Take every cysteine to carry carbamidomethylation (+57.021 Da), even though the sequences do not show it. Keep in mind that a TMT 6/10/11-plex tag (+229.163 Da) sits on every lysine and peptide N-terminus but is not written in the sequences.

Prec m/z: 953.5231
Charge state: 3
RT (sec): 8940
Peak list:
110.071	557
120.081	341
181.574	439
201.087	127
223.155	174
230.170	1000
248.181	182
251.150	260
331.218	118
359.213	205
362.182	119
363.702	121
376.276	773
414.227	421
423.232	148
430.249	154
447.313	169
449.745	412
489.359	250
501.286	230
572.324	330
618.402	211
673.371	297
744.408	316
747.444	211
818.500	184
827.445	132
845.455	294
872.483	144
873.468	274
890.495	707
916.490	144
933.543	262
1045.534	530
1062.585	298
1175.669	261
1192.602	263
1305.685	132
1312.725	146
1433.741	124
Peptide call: EAAATATAEFLQLHLESVEELK
Chance of being right: 0.99
Modified residues: only the fixed ones
Theoretical neutral mass: 2857.5479 Da
Bond coverage: 20 of 21
Protein match: Syntaxin-17 (Stx17, Q9D0I4)
Species: Mus musculus
Order not shown by the fragments: S17-V18
Fragment assignments:
imm. H	110.07
imm. F	120.08
internal AE	201.09
internal LH-CO	223.16
tag ion	230.17
internal LH	251.15
a1	331.22
b1	359.21
y1	376.28
b2	430.25
y2	489.36
b3	501.29
b4	572.32
y3	618.40
b5	673.37
b6	744.41
y4	747.44
b7-H2O	827.45
b7	845.46
b8	916.49
y6	933.54
b9	1045.53
y7	1062.59
y8	1175.67
b10	1192.60
b11	1305.69
y9	1312.73
b12	1433.74

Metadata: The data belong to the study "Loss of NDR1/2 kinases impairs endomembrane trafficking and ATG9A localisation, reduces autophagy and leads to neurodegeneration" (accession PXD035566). Sample source (organism): Mus musculus. Recorded for this sample: strain: C57BL/6J background; material: hippocampus; time: postnatal day 20; extract: total proteome (phospho-enrichment flow-through), high-pH reversed-phase fraction; tmt mix: 5 control and 5 Ndr1/2 double knockout hippocampi; fraction: high-pH fraction 4. enzyme=trypsin. Spectra were acquired by HCD fragmentation; the instrument was Orbitrap Eclipse.